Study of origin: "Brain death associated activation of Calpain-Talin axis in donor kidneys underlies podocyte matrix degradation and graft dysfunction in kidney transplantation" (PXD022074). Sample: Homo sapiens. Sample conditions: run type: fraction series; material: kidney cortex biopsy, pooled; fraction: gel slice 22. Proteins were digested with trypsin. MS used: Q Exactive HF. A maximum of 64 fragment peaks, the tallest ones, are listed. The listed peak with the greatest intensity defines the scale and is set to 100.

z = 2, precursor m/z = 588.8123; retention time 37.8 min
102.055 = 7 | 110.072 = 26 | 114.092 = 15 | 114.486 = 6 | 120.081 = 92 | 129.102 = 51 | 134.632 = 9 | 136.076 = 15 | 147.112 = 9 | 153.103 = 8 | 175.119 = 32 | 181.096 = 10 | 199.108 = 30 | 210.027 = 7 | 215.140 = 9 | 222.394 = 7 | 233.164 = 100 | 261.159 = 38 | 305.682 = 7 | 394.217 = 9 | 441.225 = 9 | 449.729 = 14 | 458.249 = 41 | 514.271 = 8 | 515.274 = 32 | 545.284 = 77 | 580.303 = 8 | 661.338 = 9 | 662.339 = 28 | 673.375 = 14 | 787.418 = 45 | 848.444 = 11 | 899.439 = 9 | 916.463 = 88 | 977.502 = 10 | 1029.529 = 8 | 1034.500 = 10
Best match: FLENKSPWR - near certain
Modifications: none
Error: +1.1 ppm
Matched intensity: 68%
Backbone bonds with an ion: 7 of 8
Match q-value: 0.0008
Species: Homo sapiens
Measured neutral mass: 1175.610 Da
Matched peaks: 175.12: y1, 458.25: y3, 545.28: y4, 673.38: y5, 787.42: y6, 394.22: y6^2, 916.46: y7, 515.27: y8^2, 261.16: b2, 441.23: y3-NH3, 899.44: y7-NH3, 449.73: y7-H2O^2, 233.16: a2, 580.30: precursor-NH3^2, 102.06: imm. E, 120.08: imm. F